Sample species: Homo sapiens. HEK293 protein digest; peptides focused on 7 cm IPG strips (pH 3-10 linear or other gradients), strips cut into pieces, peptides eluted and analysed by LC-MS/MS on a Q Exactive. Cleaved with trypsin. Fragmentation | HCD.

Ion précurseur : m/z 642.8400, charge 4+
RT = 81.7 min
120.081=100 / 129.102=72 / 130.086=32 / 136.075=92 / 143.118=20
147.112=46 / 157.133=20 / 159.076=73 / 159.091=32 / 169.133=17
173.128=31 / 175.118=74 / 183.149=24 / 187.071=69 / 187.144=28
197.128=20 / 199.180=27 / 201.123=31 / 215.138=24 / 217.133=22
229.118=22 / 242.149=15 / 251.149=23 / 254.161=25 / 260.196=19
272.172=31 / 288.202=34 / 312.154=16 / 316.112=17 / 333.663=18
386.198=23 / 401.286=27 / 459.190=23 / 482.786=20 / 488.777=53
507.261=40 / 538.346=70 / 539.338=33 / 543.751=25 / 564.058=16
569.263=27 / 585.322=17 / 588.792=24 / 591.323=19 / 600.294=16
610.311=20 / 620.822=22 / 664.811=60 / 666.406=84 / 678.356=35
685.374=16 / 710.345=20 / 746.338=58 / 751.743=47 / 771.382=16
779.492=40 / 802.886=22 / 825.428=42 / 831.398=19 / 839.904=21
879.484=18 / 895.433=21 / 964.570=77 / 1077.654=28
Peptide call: DAEPRPPHGELQ(+0.98)YLGQIQHILR
Assignment confidence: probable
Modifications: deamidation on Q12
Chemical formula: C114H178N34O34
Calculated mass: 2567.3245 Da
Precursor mass error: +2.5 ppm
Explained intensity: 54%
Bonds covered: 16 of 21
Taxon: Homo sapiens
Residues whose order the peaks leave open: D1-A2, P4-R5, P7-E10
Peaks accounted for: 175.118 y(1) +R | 288.202 y(2) +L | 401.286 y(3) +I | 538.346 y(4) +H | 666.406 y(5) +Q | 779.492 y(6) +I | 964.570 y(8) +GQ | 482.786 y(8)++ | 1077.654 y(9) +L | 539.338 y(9)++ | 685.374 y(11)++ +Q(+0.98)Y | 751.743 y(19)+++ | 564.058 y(19)++++ | 187.071 b(2) +DA | 316.112 b(3) +E | 569.263 b(5) +PR | 333.663 b(6)++ +P | 543.751 b(10)++ | 600.294 b(11)++ +L | 664.811 b(12)++ +Q(+0.98) | 746.338 b(13)++ +Y | 802.886 b(14)++ +L | 831.398 b(15)++ +G | 895.433 b(16)++ +Q | 159.076 a(2) | 242.149 internal QI | 251.149 internal HI | 254.161 internal PR | 585.322 internal PRPPH | 136.075 imm Y